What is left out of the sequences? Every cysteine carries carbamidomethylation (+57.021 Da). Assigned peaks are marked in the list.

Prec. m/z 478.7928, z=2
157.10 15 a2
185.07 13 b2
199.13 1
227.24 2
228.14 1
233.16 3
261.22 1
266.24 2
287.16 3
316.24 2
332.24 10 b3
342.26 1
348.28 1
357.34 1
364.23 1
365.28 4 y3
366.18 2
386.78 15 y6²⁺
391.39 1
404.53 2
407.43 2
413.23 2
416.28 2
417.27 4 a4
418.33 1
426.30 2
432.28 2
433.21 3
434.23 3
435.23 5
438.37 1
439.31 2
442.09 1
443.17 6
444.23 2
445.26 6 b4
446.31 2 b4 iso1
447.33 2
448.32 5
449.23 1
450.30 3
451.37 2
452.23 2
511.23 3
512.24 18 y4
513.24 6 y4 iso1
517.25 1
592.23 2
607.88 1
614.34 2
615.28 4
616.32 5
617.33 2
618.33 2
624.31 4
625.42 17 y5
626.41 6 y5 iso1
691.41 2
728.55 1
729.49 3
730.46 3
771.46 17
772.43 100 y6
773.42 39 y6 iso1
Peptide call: AIFLFVDK(+4.03)
Reliability: confident
Not ruled out: none
PTMs: a SILAC label on K8 | Molecular formula: C48H69[2H]4N9O11 | Calculated monoisotopic mass: 955.5681 Da | Matched intensity: 67% | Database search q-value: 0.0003 | From protein: Gamma-aminobutyric acid receptor-associated protein-like 2 (GABARAPL2, P60520) | Measured neutral mass: 955.571 Da | Order not fixed by the main ion series: A1-I2, V6-K8

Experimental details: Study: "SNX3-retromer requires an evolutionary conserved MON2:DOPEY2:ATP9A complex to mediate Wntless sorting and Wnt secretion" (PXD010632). The sample under study is from Homo sapiens. Sample details: strain: RPE-1; material: cell lysate; extract: GFP nanotrap immunoprecipitation; silac channels: GFP (light), GFP-SNX3 (medium), GFP-SNX12 (heavy). Digestion of the proteins employed trypsin. Instrument: LTQ Orbitrap Velos, CID. The fragment scans are low resolution (about ±0.5 m/z).